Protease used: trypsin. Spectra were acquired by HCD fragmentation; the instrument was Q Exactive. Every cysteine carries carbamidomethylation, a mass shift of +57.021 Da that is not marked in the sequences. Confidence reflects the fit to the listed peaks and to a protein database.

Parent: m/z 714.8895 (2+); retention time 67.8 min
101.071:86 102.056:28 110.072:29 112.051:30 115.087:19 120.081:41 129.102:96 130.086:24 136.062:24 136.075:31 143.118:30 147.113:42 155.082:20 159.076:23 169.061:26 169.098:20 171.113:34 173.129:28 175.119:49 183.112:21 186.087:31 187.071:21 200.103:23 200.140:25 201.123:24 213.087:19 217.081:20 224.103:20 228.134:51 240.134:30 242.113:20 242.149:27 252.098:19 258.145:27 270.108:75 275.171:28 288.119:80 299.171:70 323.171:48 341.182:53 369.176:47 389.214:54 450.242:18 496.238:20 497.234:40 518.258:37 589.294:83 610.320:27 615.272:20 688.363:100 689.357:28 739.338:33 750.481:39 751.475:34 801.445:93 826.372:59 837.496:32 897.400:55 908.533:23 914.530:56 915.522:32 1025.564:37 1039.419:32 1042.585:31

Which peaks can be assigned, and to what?
147.113: y1
275.171: y2
389.214: y3
518.258: y4
589.294: y5
688.363: y6
801.445: y7
914.530: y8
1042.585: y9
187.071: b2
288.119: b3
129.102: y1-H2O
130.086: y1-NH3
258.145: y2-NH3
1025.564: y9-NH3
169.061: b2-H2O
270.108: b3-H2O
369.176: b4-H2O
497.234: b5-H2O
610.320: b6-H2O
102.056: a1
159.076: a2
143.118: int. VA-CO
171.113: int. VA
173.129: int. TV-CO
183.112: int. TV-H2O
200.140: int. VQ-CO
201.123: int. TV
228.134: int. VQ
242.149: int. QL
101.071: imm(Q)

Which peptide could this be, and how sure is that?
EGTVQLIVAENQK
Estimated confidence: 99%
Also possible: none found